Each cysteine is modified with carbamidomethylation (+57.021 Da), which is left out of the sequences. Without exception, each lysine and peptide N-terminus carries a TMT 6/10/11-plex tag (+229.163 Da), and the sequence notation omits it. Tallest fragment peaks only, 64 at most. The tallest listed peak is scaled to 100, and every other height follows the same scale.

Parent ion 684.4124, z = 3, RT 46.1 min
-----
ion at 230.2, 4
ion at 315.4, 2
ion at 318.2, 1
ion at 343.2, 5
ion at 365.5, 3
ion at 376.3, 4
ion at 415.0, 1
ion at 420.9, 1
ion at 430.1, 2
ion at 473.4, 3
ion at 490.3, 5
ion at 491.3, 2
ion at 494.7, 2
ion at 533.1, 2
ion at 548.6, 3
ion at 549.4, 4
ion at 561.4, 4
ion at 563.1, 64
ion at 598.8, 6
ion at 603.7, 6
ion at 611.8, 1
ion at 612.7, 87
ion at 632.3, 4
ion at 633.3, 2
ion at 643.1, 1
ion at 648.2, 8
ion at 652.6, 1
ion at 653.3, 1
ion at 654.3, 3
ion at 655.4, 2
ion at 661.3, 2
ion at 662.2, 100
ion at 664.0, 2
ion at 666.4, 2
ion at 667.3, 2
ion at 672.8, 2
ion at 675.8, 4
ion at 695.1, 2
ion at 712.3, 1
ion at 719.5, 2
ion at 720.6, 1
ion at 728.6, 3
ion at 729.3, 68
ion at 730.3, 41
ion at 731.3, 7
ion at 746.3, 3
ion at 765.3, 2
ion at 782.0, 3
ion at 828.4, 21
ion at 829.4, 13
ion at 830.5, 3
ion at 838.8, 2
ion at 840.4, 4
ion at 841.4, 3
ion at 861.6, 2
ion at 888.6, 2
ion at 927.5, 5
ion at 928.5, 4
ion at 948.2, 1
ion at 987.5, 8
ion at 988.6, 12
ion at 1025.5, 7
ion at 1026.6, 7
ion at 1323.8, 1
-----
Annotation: y2 (490.3), y2 M+1 (491.3), b7++ (563.1), b8++ (612.7), y4 (632.3), y4 M+1 (633.3), b4 (654.3), b4 M+1 (655.4), b9++ (662.2), y5 (729.3), y5 M+1 (730.3), y6 (828.4), y6 M+1 (829.4), b13++ (838.8), b5 (840.4), b5 M+1 (841.4), y7 (927.5), y7 M+1 (928.5), b6 (987.5)
Peptide matches:
1. TPIIWFHVVPAANK [99%]
Molecular formula: C94[13C]8H157N21[15N]2O21 | Intensity explained: 76% | Bonds covered: 9 of 13 | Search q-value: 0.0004 | Organism: Homo sapiens | Residues whose order the peaks leave open: T1-I4

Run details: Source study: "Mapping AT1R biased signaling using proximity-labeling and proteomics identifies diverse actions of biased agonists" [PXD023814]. The sample was prepared from Homo sapiens. Experimental condition: material: cells (streptavidin-enriched proximity-labeled proteins); genotype: doxycycline-inducible AT1R-APEX overexpression; extract: biotin-streptavidin enrichment; method: TMT multiplexed labeling, Orbitrap. Peptides were generated by digestion with trypsin. The technique used to fragment the peptides was CID. Expect fragment mass errors of up to 0.5 m/z.